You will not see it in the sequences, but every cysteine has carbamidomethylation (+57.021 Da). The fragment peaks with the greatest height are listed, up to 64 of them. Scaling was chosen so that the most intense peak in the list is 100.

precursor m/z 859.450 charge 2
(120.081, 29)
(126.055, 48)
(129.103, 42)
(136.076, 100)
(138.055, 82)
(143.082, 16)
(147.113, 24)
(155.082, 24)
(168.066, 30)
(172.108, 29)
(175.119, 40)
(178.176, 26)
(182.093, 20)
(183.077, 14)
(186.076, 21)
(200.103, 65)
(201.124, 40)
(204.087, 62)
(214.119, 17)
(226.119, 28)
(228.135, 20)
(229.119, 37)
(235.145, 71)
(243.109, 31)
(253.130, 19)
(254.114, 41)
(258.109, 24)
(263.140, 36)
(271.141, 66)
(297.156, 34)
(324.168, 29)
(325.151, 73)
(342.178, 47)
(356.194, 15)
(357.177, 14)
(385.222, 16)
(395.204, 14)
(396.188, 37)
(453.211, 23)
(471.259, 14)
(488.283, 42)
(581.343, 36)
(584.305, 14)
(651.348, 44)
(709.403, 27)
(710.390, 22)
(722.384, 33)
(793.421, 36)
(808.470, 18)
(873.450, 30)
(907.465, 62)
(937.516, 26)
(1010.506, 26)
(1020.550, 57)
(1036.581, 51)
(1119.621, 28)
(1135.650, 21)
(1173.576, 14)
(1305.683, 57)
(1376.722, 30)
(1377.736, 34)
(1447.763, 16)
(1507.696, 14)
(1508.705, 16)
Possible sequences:
#1 AGAAAAGGPGGGGPGPVAQGLK	60%
Measured neutral mass: 1716.885 Da
Peaks accounted for: 129.10 -> y1-H2O, 147.11 -> y1, 172.11 -> a3, 182.09 -> b3-H2O, 200.10 -> b3, 214.12 -> int. AAA, 253.13 -> b4-H2O, 271.14 -> b4, 324.17 -> b5-H2O, 342.18 -> b5, 356.19 -> int. VAQG, 395.20 -> b6-H2O, 1020.55 -> y12-NH3, 1305.68 -> y16, 1376.72 -> y17, 1377.74 -> y17 isotope, 1447.76 -> y18

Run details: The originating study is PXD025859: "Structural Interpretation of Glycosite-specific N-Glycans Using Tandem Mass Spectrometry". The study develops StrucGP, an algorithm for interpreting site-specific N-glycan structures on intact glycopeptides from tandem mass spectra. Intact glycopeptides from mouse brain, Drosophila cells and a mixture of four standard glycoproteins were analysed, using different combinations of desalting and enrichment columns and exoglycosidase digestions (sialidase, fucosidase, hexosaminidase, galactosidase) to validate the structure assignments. Peptides were produced with trypsin as the protease. The measurements used Orbitrap Fusion Lumos as the mass spectrometer and HCD for fragmentation.